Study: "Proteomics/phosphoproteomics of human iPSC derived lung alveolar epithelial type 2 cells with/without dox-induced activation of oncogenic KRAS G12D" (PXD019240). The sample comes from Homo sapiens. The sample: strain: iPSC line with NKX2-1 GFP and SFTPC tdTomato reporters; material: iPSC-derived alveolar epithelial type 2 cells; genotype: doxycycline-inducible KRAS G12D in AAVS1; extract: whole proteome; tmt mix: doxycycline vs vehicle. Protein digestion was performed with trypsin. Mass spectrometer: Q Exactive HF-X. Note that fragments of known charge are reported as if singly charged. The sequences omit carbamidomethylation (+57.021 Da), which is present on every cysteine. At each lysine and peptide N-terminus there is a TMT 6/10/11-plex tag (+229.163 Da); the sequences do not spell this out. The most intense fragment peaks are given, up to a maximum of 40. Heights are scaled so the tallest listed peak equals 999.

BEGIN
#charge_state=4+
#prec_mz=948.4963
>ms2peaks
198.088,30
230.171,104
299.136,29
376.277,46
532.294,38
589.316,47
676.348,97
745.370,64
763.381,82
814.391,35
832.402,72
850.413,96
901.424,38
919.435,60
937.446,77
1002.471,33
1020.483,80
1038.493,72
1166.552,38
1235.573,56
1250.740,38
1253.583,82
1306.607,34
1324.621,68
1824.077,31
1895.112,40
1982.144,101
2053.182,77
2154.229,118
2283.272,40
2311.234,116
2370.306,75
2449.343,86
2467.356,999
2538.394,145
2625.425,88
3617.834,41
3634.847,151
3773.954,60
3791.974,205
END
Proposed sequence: SSQGSSSSTQSAPSETASASKEKETSAEK, probability 0.99
Monoisotopic mass: 3789.9527 Da | Precursor mass error: +0.9 ppm | Explained intensity: 81% | Bonds covered: 19 of 28 | Species: Homo sapiens
Identified fragments: 376.277 -> y1+, 1250.740 -> y7+, 1824.077 -> y10+, 1895.112 -> y11+, 1982.144 -> y12+, 2053.182 -> y13+, 2154.229 -> y14+, 2283.272 -> y15+, 2370.306 -> y16+, 2467.356 -> y17+, 2538.394 -> y18+, 2625.425 -> y19+, 532.294 -> b3+, 589.316 -> b4+, 676.348 -> b5+, 763.381 -> b6+, 850.413 -> b7+, 937.446 -> b8+, 1038.493 -> b9+, 1166.552 -> b10+, 1253.583 -> b11+, 1324.621 -> b12+, 2449.343 -> y17-H2O+, 745.370 -> b6-H2O+, 832.402 -> b7-H2O+, 919.435 -> b8-H2O+, 1020.483 -> b9-H2O+, 1235.573 -> b11-H2O+, 1306.607 -> b12-H2O+, 230.171 -> intact tag